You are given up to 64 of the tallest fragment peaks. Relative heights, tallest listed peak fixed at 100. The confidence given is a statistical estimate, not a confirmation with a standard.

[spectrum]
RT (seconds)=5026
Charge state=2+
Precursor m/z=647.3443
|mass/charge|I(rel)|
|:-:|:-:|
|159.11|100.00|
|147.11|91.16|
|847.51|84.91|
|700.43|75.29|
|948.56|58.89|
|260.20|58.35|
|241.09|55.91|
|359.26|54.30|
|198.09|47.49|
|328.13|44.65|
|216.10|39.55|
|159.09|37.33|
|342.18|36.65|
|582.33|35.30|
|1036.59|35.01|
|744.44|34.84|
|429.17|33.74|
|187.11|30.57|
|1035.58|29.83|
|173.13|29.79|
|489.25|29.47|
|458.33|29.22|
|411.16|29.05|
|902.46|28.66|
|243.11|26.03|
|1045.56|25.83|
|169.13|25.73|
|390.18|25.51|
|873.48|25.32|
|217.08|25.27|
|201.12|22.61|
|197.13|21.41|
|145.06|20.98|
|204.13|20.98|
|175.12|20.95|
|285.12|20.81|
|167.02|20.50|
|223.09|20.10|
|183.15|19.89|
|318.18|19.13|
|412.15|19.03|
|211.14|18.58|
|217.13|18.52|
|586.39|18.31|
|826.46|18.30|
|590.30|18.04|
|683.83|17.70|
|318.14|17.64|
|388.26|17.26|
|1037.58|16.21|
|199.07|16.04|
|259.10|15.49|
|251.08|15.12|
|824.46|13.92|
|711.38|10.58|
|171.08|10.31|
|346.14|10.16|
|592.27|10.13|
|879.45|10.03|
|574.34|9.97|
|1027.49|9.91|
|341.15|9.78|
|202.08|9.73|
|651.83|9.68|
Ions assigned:
y1 147.11
y7 847.51
y6 700.43
y8 948.56
y2 260.20
b2-H2O 241.09
y3 359.26
b3-H2O 328.13
internal NQV 342.18
b4-H2O 429.17
y9 1035.58
internal FNQV 489.25
y4 458.33
internal FNQ 390.18
b1 145.06
y5 586.39
a3 318.14
b2 259.10
b3 346.14
Peptide matches:
1. [Carbamyl]-TNSTFNQVVLK (confidence 90%)
PTMs: carbamylation on the N-terminus
Error: +1.2 ppm
Bonds covered: 10 of 10
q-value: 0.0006
Precursor neutral mass: 1292.674 Da
Order not shown by the fragments: none

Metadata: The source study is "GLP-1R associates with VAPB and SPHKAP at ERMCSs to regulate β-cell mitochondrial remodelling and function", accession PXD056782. The origin of the sample is Rattus norvegicus. The study asks how the activated GLP-1 receptor in pancreatic beta cells links to mitochondrial remodelling. Anti-FLAG co-immunoprecipitates from rat INS-1 832/3 cells stably expressing SNAP/FLAG-tagged human GLP-1R were analysed by label-free LC-MS/MS to define receptor interactors under vehicle versus brief agonist stimulation. Sample conditions: material: beta cell line (insulinoma cells); extract: anti-FLAG co-immunoprecipitate, on-bead tryptic digest. The proteins underwent trypsin digestion. Peptides were fragmented with HCD and the spectra were recorded on Q Exactive.